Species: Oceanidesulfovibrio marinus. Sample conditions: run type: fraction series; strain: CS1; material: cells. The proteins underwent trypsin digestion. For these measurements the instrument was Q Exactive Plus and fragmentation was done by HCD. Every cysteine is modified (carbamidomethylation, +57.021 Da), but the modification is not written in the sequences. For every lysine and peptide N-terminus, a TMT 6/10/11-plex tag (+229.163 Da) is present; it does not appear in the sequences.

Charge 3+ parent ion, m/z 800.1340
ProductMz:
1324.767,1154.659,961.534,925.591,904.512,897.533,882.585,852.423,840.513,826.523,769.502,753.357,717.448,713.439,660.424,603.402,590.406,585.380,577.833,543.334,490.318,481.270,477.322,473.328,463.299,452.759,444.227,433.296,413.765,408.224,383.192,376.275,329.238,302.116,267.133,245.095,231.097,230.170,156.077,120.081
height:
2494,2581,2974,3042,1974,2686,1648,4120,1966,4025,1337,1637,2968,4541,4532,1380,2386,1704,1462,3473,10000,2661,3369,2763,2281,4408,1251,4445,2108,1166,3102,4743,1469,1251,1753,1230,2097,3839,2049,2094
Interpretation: ELLQLVNDLGIGPM(ox)GLGGK (firm)
Modifications: oxidation on M14
Molecular formula: C101[13C]8H186N24[15N]2O31S
Backbone bonds with an ion: 13 of 18
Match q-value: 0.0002
Residues whose order the peaks leave open: E1-L3, N7-D8, L9-G10, P13-M14
Fragment annotation: 490.318 = y3, 376.275 = y1, 713.439 = b4, 660.424 = y5, 433.296 = y2, 452.759 = y7^2+, 826.523 = b5, 230.170 = tag ion, 925.591 = b6, 961.534 = y8, 897.533 = y8-CH4SO, 481.270 = y8^2+, 1154.659 = b8, 1324.767 = b10, 904.512 = y7, 840.513 = y7-CH4SO, 585.380 = b3, 603.402 = y4, 302.116 = GPM(ox) internal, 245.095 = PM(ox) internal